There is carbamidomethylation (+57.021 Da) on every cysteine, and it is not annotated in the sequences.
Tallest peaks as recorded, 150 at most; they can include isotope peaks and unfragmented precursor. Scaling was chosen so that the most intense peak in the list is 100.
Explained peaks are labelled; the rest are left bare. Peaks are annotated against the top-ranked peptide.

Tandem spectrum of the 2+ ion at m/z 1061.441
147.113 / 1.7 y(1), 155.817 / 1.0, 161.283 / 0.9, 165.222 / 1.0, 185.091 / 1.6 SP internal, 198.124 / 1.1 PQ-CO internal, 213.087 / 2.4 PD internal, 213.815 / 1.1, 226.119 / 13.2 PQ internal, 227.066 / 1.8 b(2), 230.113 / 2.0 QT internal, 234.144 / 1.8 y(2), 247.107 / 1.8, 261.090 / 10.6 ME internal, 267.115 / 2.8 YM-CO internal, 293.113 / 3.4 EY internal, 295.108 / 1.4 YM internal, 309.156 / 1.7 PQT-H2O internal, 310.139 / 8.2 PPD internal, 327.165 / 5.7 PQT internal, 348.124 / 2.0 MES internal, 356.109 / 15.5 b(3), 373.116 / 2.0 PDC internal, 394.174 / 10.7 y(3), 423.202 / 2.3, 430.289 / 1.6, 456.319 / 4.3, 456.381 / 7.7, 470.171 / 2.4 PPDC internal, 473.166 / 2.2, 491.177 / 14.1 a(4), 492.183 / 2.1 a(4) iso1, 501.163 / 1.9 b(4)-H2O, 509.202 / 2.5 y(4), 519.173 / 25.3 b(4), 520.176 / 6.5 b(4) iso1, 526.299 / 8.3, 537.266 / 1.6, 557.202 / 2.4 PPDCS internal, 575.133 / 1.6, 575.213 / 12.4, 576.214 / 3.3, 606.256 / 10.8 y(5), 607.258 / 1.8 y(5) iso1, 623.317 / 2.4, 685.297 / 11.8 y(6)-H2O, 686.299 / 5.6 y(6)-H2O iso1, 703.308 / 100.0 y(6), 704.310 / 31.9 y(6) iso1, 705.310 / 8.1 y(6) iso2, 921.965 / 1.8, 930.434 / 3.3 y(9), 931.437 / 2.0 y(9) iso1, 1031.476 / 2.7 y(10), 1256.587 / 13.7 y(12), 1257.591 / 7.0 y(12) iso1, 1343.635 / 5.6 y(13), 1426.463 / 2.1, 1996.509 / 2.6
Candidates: {"[Gln->pyro-Glu]-QDEYMESPQTGGLPPDCSK": 0.99}
Modified residues: cyclisation to pyroglutamate on the N-terminus | Elemental formula: C88H132N22O35S2 | Cleavages seen: 13 of 18 | Protein: Complement C1q tumor necrosis factor-related protein 3 (C1QTNF3, Q9BXJ4) | Location: 23-41 | Taxon: Homo sapiens | Residues whose order the peaks leave open: Q1-D2, M5-E6, P8-Q9, G11-L13

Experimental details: Species sampled: Homo sapiens. Conditions of this sample: health: Merkel cell carcinoma; material: extracellular vesicles (exosomes) from cell culture; strain: MCC26. Fragmented by HCD.